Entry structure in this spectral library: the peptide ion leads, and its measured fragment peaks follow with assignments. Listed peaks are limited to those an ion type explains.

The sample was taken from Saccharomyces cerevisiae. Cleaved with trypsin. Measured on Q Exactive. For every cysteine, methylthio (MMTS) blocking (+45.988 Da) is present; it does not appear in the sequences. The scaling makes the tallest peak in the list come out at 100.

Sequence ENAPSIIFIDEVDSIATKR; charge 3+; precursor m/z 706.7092
157.097(15) (internal-PS-CO)
167.081(27) (internal-PS-H2O)
173.129(11) (internal-SI-CO)
175.119(27) (y1)
185.092(38) (internal-PS)
199.180(12) (internal-II-CO)
201.123(16) (internal-SI)
216.098(9) (a2)
226.082(84) (b2-H2O)
227.175(10) (internal-II)
233.165(28) (internal-IF-CO)
244.093(59) (b2)
245.077(11) (internal-DE)
261.159(30) (internal-IF)
280.165(40) (internal-PSI-H2O)
297.119(23) (b3-H2O)
298.176(57) (internal-PSI)
314.206(13) (internal-SII)
315.129(16) (b3)
376.186(9) (internal-FID)
404.261(11) (y3)
411.261(27) (internal-PSII)
461.278(9) (internal-SIIF)
475.297(29) (y4)
505.232(8) (internal-FIDE)
567.292(15) (y10^2)
623.833(17) (y11^2)
675.414(51) (y6)
697.368(30) (y12^2)
753.911(32) (y13^2)
790.440(60) (y7)
810.454(10) (y14^2)
853.968(16) (y15^2)
889.509(38) (y8)
902.499(23) (y16^2)
1018.551(40) (y9)
1133.577(100) (y10)
1246.662(68) (y11)
1393.730(79) (y12)
1506.814(24) (y13)
Confidence in the match: 99%

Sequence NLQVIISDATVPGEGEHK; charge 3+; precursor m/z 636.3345
147.113(3) (y1)
185.165(6) (internal-VI-CO)
200.139(43) (a2)
213.159(5) (internal-VI)
228.134(19) (b2)
266.160(2) (y2-H2O)
284.170(10) (y2)
341.217(7) (internal-LQV)
356.192(17) (b3)
377.180(16) (y7^2)
387.188(2) (internal-ISDA)
455.260(15) (b4)
470.232(6) (y4)
568.341(8) (b5)
607.246(7) (internal-PGEGEH)
656.298(8) (y6)
681.428(6) (b6)
735.341(13) (y7-H2O)
753.350(100) (y7)
852.417(7) (y8)
953.474(7) (y9)
1139.534(7) (y11)
1226.572(13) (y12)
1339.632(5) (y13)
Confidence in the match: 99%